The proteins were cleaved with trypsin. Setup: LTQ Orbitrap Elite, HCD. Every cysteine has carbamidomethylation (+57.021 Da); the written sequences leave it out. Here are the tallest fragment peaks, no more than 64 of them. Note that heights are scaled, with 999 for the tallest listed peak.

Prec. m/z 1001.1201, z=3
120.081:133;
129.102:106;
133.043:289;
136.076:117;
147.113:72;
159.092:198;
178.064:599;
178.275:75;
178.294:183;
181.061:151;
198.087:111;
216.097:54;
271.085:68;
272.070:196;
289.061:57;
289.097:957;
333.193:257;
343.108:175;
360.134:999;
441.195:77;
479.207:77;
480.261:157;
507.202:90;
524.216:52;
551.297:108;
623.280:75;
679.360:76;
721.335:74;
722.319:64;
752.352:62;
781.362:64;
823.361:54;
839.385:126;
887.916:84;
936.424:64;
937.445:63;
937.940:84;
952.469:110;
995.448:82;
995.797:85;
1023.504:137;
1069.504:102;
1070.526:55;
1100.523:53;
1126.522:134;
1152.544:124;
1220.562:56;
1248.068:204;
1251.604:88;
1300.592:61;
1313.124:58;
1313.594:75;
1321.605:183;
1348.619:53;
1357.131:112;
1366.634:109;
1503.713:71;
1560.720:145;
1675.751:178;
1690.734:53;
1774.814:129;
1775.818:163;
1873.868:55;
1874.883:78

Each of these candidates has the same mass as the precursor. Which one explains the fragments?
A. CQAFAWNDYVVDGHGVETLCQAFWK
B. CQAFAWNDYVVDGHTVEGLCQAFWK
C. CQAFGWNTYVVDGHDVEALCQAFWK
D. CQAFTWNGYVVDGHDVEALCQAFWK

The answer is C, CQAFGWNTYVVDGHDVEALCQAFWK.

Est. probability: 0.99
Peak identities: 147.11: y1, 333.19: y2, 480.26: y3, 551.30: y4, 679.36: y5, 839.39: y6, 952.47: y7, 1023.50: y8, 1152.54: y9, 1251.60: y10, 1366.63: y11, 1503.71: y12, 752.35: y12(2+), 1560.72: y13, 1675.75: y14, 1774.81: y15, 887.92: y15(2+), 1873.87: y16, 937.45: y16(2+), 1069.50: y18(2+), 1126.52: y19(2+), 1248.07: y21(2+), 1321.61: y22(2+), 1357.13: y23(2+), 289.10: b2, 360.13: b3, 507.20: b4, 129.10: y1-18, 1348.62: y11-18, 271.09: b2-18, 272.07: b2-17, 343.11: b3-17, 133.04: a1, 479.21: a4, 995.45: prec-17(3+), 198.09: internal NT-18, 216.10: internal NT, 120.08: Imm-F, 136.08: Imm-Y, 159.09: Imm-W, 937.94: y16(2+)+i, 1775.82: y15+i, 1874.88: y16+i